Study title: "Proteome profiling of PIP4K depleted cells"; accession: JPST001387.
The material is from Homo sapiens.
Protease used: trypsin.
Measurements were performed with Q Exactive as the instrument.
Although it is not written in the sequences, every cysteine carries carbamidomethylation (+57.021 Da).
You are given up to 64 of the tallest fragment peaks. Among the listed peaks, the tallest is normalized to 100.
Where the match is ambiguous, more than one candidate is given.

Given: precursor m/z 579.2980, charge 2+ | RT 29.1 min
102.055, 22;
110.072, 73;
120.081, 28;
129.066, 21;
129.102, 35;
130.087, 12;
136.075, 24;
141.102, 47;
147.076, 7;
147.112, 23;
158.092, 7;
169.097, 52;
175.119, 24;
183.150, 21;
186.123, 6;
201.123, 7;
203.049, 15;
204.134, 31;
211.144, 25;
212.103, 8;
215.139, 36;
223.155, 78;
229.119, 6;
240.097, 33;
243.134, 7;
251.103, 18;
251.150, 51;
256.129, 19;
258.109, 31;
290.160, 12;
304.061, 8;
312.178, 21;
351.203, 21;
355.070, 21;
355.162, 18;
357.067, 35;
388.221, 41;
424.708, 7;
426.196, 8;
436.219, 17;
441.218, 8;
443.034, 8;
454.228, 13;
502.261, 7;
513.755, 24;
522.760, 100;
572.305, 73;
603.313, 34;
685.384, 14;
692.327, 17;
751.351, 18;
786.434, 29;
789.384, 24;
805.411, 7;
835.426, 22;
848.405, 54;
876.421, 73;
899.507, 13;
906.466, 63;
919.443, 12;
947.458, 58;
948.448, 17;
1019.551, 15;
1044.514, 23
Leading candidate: IPASWTNPSGK (prob. 90%)
Formula: C52H80N14O16
Bond coverage: 9 of 10
Protein: Tripeptidyl-peptidase 2 (TPP2, P29144)
Organism: Homo sapiens
Fragment assignments: y1-H2O = 129.102; y1-NH3 = 130.087; y1 = 147.112; a2 = 183.150; y2-H2O = 186.123; y2 = 204.134; b2 = 211.144; internal-PAS = 256.129; b4-H2O = 351.203; y4 = 388.221; y5 = 502.261; y10-H2O++ = 513.755; y10++ = 522.760; y6 = 603.313; y7 = 789.384; y8 = 876.421; y9 = 947.458; y10 = 1044.514